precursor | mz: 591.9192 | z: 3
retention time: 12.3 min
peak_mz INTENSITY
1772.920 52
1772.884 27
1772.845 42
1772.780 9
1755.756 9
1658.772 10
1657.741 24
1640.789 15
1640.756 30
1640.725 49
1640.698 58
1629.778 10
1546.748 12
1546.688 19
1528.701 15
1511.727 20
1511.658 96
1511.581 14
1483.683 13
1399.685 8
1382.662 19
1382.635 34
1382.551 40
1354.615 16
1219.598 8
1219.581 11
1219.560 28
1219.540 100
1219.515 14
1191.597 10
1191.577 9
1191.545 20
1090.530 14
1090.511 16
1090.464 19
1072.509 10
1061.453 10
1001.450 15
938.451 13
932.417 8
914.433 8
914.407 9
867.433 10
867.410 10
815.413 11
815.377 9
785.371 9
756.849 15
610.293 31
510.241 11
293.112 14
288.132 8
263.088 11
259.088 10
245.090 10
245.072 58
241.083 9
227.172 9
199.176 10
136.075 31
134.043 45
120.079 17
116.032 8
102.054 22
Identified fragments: 134.043 is y1 +D, 263.088 is y2 +E, 785.371 is b7, 510.241 is b9²⁺ +FS, 1090.511 is b10 +A, 1219.540 is b11 +E, 1382.635 is b12 +Y, 1511.658 is b13 +E, 1640.698 is b14 +E, 116.032 is y1-H2O, 245.072 is y2-H2O, 288.132 is b3-H2O, 914.433 is b8-H2O, 1001.450 is b9-H2O, 1072.509 is b10-H2O, 1191.545 is a11, 1354.615 is a12, 1483.683 is a13, 241.083 is internal-EE-H2O, 259.088 is internal-EE, 293.112 is internal-EY, 102.054 is immonium E, 120.079 is immonium F, 136.075 is immonium Y
Match: GTFAHRDFSAEYEED, very strong
Modifications: none
Elemental formula: C77H104N20O29
Error: +4.5 ppm
Explained intensity: 48%
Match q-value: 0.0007
Organism: Homo sapiens
Observed mass: 1772.736 Da

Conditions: Sample source (organism): Homo sapiens. Sample details: run type: fraction series; strain: IHW09031; material: HLA-homozygous B lymphoblastoid cells; medium: RPMI with 15% fetal bovine serum and sodium pyruvate; extract: HLA-DQ-bound peptides (SPVL3 antibody affinity eluate); fraction: RP-HPLC fraction 19. The peptides were not produced by a protease digestion step. These spectra were measured on TripleTOF 5600.